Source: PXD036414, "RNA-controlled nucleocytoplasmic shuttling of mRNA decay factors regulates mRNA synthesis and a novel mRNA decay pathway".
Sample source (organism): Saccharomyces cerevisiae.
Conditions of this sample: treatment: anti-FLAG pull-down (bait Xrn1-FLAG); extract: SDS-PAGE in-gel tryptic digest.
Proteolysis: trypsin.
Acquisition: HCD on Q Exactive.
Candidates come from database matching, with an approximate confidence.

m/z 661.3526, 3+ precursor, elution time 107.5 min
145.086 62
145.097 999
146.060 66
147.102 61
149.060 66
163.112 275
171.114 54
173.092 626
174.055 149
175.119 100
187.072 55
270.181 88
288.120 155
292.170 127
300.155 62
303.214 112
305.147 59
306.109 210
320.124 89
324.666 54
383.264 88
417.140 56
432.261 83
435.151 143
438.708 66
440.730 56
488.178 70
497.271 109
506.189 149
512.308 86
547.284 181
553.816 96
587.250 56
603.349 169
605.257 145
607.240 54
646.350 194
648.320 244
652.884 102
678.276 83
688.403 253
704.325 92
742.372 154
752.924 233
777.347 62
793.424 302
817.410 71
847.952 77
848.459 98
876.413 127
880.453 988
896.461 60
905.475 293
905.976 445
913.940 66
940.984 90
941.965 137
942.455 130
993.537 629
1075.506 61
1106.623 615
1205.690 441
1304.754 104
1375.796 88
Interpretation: TADW(kyn)EAVVLISFVDEKR (confidence 90%)
PTMs: oxidation to kynurenine on W4 | Chemical formula: C89H140N22O29 | Theoretical neutral mass: 1981.0157 Da | Error: +10.2 ppm | Intensity explained: 78% | Cleavages seen: 16 of 16
Peak labels: a2 145.097, int. AV 171.114, b2 173.092, y1 175.119, int. AD 187.072, int. AVV 270.181, b3 288.120, int. EAV 300.155, y2 303.214, int. DW(kyn) 306.109, int. W(kyn)E 320.124, int. AVVL 383.264, int. DW(kyn)E-H2O 417.140, y3 432.261, int. DW(kyn)E 435.151, y7(2+) 440.730, y8(2+) 497.271, int. ADW(kyn)E 506.189, y4 547.284, y9(2+) 553.816, y10(2+) 603.349, b5 607.240, y5 646.350, y11(2+) 652.884, b6 678.276, y12(2+) 688.403, y13(2+) 752.924, b7 777.347, y6 793.424, b8 876.413, y7 880.453, y15-H2O(2+) 896.461, y15(2+) 905.475, y15(2+) M+1 905.976, y16(2+) 940.984, y8 993.537, y9 1106.623, y10 1205.690, y11 1304.754, y12 1375.796